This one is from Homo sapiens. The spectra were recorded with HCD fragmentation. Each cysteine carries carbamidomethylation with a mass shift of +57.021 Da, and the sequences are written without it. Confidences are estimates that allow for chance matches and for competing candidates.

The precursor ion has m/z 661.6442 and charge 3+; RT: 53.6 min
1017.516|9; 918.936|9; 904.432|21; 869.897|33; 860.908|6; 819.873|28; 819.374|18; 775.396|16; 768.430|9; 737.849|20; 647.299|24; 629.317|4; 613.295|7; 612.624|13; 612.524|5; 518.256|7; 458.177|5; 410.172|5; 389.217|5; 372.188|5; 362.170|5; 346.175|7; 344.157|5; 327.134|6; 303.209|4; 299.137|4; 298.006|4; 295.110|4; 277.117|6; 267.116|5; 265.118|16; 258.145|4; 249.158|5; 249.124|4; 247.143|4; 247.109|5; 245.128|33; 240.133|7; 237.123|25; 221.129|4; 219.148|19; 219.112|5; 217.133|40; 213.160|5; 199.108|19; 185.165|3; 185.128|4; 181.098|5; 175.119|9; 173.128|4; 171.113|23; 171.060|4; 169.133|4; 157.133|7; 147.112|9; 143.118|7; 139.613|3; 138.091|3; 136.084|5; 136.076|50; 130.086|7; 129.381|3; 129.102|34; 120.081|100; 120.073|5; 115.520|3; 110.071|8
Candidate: FPTYYMYLEKEENQK
P(correct): 99%
Other possibilities: none
Elemental formula: C92H131N19O28S; Calculated monoisotopic mass: 1981.9132 Da; Error: -1.2 ppm; Share of listed intensity explained: 78%; Bond coverage: 12 of 14; Protein: Tubby-related protein 3 (TULP3, O75386); Residues: 218-232; Precursor neutral mass: 1981.911 Da
Identified fragments: immonium F = 120.081, immonium Y = 136.076, a2 = 217.133, y1-H2O = 129.102, y13++ = 869.897, b2 = 245.128, y12++ iso1 = 819.873, int(TY-CO) = 237.123, y5 = 647.299, int(PT-CO) = 171.113, y7 = 904.432, y11++ = 737.849, int(PT) = 199.108, y12++ = 819.374, int(TY) = 265.118, y6 = 775.396, y14+++ = 612.624, y1 = 147.112, y8 = 1017.516, b3 = 346.175, y4 = 518.256, y1-NH3 = 130.086, int(YY) = 327.134, y13-H2O++ = 860.908, int(YYM) = 458.177, int(PTY) = 362.170, y3-NH3 = 372.188, int(YM-CO) = 267.116, int(PTY-H2O) = 344.157, int(PT-H2O) = 181.098, int(TY-H2O) = 247.109, y3 = 389.217, y2-NH3 = 258.145, int(YY-CO) = 299.137, int(YM) = 295.110, y2++ = 138.091